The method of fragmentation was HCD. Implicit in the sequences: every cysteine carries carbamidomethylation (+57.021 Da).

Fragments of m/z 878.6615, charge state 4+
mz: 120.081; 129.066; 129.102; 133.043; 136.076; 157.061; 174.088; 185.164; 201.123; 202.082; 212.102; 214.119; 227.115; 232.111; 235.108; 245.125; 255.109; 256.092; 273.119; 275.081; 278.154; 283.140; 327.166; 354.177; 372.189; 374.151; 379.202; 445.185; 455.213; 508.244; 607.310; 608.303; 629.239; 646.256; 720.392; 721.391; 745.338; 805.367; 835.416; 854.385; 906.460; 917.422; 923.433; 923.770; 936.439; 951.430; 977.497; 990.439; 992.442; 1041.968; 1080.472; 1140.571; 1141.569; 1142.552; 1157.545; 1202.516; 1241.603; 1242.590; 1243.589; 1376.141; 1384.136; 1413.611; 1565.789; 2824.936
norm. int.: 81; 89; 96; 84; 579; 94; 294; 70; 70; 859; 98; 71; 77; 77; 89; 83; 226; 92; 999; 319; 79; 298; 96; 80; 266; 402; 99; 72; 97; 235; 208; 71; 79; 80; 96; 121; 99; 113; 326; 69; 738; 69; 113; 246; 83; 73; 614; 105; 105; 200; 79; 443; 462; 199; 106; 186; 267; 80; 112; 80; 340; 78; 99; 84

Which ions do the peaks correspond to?
y2 +MK: 278.154
y3 +T: 379.202
y4 +E: 508.244
y5 +V: 607.310
y6 +L: 720.392
y7 +D: 835.416
y8 +A: 906.460
y9 +A: 977.497
y10 +Y: 1140.571
y11 +T: 1241.603
y14 +PNL: 1565.789
y25(2+): 1384.136
b2 +NS: 202.082
b3 +A: 273.119
b4 +V: 372.189
b6 +NC: 646.256
b7 +V: 745.338
y1-H2O: 129.102
b3-H2O: 255.109
b3-NH3: 256.092
b4-H2O: 354.177
b6-NH3: 629.239
a2: 174.088
a3: 245.125
internal PN: 212.102
internal VN: 214.119
internal YA: 235.108
internal NC: 275.081
internal VNC: 374.151
internal AVNC: 445.185
internal PLED: 455.213
immonium F: 120.081
immonium C(cam): 133.043
immonium Y: 136.076
y10 isotope: 1141.569

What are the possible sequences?
NSAVNCVPLEDFGGHHPDPNLTYAADLVETMK
Confidence: 0.99

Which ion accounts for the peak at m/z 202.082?
Peak at m/z 202.082, assigned b2: the first 2 residues (NS), charge 1+.